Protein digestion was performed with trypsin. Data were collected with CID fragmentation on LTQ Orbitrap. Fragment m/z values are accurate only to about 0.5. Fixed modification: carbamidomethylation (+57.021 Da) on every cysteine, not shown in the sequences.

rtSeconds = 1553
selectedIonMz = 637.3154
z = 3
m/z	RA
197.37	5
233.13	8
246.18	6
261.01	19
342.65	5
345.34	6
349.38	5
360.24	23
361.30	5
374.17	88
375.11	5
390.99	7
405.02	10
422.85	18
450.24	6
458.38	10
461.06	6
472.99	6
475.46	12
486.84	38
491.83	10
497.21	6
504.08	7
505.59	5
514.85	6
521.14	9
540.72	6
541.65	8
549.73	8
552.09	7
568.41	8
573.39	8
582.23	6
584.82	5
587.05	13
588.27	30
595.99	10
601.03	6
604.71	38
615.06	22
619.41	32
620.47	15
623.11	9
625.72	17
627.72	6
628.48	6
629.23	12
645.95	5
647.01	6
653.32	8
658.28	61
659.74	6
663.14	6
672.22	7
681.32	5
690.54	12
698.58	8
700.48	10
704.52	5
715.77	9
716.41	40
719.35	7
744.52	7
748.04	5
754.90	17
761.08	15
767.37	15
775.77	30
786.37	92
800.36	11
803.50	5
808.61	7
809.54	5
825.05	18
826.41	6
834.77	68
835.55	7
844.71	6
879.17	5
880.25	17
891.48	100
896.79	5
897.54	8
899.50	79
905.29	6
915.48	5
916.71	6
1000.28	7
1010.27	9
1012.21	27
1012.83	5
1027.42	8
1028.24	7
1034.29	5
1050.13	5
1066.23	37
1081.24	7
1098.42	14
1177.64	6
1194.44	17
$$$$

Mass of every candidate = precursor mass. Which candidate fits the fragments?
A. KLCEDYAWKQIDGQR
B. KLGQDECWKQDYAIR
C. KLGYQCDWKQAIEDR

Option A.

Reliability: 99%
Marked peaks: 891.48 is y14^2+; 374.17 is a3; 834.77 is y13^2+; 716.41 is y6; 1066.23 is b8; 775.77 is b12^2+; 588.27 is y5; 360.24 is y3; 422.85 is y7^2+; 880.25 is b7; 754.90 is y12^2+; 1194.44 is b9; 690.54 is y11^2+; 629.23 is b5-17; 405.02 is b6^2+; 361.30 is y3 isotope